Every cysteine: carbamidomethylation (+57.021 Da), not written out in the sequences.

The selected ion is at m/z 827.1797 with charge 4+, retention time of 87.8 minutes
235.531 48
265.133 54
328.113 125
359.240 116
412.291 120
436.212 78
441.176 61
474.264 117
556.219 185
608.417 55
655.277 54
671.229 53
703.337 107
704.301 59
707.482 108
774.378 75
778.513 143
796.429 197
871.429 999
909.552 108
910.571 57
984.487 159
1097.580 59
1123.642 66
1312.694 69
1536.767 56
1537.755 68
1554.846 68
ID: KLGIPVVAMVDTNTDPDDIDVIIPANDDAIR
Conf.: probable
Theoretical neutral mass: 3304.6861 Da | Precursor error: +1.1 ppm | Matched intensity: 72% | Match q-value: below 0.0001 | Protein match: Small ribosomal subunit protein uS2 (rpsB, Q97N56) | Protein's organism: Streptococcus pneumoniae | Observed mass: 3304.690 Da | Residues the ladder does not order: K1-I4, P5-V6, V10-D11, T12-N13, T14-D15, P16-V21, N26-D27, A29-R31
Ions assigned: 871.429 = y8, 984.487 = y18++, 778.513 = b8, 328.113 = internal DPD, 412.291 = b4, 474.264 = y4, 359.240 = y3, 909.552 = b9, 707.482 = b7, 703.337 = y6, 436.212 = y8++, 774.378 = y7, 1554.846 = b15, 1123.642 = b11, 1097.580 = y10, 608.417 = b6

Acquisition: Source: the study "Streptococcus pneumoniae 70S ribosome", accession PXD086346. The sample was taken from Streptococcus pneumoniae TIGR4. Experimental condition: strain: TIGR4; material: purified 70S ribosome; extract: in-gel trypsin digest, three gel slices. Proteins were digested with trypsin. The measurements were made on Q Exactive HF.